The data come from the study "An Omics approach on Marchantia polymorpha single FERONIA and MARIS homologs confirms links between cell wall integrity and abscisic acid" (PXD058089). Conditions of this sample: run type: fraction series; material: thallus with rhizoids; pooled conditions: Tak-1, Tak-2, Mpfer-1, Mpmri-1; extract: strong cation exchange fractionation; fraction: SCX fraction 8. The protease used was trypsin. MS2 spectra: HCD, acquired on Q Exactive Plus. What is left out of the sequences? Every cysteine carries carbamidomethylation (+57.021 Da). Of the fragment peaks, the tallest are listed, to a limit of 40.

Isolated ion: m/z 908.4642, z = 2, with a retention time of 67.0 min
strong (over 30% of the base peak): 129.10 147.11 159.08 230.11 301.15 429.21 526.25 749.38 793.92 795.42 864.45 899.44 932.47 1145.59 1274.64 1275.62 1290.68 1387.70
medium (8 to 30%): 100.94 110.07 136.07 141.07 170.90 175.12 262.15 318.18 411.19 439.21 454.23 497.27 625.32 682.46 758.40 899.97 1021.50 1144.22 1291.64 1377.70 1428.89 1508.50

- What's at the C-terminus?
  It is lysine (K).

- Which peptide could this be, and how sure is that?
  - TGAAQIEGGVHGLVSYEK (confidence 0.99)

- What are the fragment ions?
  y(1) 147.11; y(3) 439.21; y(4) 526.25; y(5) 625.32; y(7) 795.42; y(8) 932.47; y(11) 1145.59; y(12) 1274.64; y(13) 1387.70; y(14)^2+ 758.40; y(15)^2+ 793.92; b(2) 159.08; b(3) 230.11; b(4) 301.15; b(5) 429.21; b(11) 1021.50; b(14) 1290.68; b(15) 1377.70; y(1)-H2O 129.10; y(14)-H2O^2+ 749.38; b(2)-H2O 141.07; b(5)-H2O 411.19; immonium H 110.07; immonium Y 136.07

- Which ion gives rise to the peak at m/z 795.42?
  m/z 795.42 is due to y(7), that is, the last 7 residues (GLVSYEK), charge 1+.

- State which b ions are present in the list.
  b2, b3, b4, b5, b11, b14 and b15.